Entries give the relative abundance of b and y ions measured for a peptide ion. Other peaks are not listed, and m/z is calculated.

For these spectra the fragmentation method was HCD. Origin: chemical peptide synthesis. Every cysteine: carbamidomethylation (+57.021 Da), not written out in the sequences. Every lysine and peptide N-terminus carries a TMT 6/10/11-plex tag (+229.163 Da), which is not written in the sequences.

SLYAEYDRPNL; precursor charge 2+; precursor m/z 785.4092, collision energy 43
[132.102,1%] [y1]
[246.145,16%] [y2]
[317.202,100%] [b1]
[343.198,38%] [y3]
[389.198,1%] [y6^2]
[430.286,73%] [b2]
[489.238,2%] [y8^2]
[499.299,52%] [y4]
[593.350,62%] [b3]
[614.326,9%] [y5]
[664.387,40%] [b4]
[719.862,1%] [b10^2]
[777.389,12%] [y6]
[793.429,45%] [b5]
[906.432,3%] [y7]
[956.493,5%] [b6]
[977.469,6%] [y8]
[1071.520,14%] [b7]
[1140.532,9%] [y9]
[1253.616,3%] [y10]

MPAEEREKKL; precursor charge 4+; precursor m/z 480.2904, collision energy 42
[132.102,3%] [y1]
[361.211,100%] [b1]
[377.925,13%] [y5^3]
[420.940,47%] [y6^3]
[423.812,12%] [y3^2]
[458.263,11%] [b2]
[472.247,4%] [b6^2]
[487.633,3%] [y8^3]
[488.334,28%] [y4^2]
[489.360,17%] [y2]
[519.984,55%] [y9^3]
[529.301,40%] [b3]
[630.906,3%] [y6^2]
[658.343,32%] [b4]
[715.397,3%] [b8^2]
[730.945,4%] [y8^2]
[779.472,24%] [y9^2]
[787.386,5%] [b5]

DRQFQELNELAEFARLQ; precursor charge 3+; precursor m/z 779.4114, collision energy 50
[147.076,65%] [y1]
[251.153,57%] [b2^2]
[260.160,48%] [y2]
[315.182,27%] [b3^2]
[345.197,71%] [b1]
[388.716,14%] [b4^2]
[452.746,68%] [b5^2]
[487.299,27%] [y4]
[501.298,76%] [b2]
[517.267,100%] [b6^2]
[573.809,35%] [b7^2]
[630.830,75%] [b8^2]
[634.367,48%] [y5]
[695.352,56%] [b9^2]
[751.894,10%] [b10^2]
[763.410,14%] [y6]
[776.425,21%] [b4]
[834.447,40%] [y7]
[904.484,16%] [b5]
[947.531,14%] [y8]
[1033.526,17%] [b6]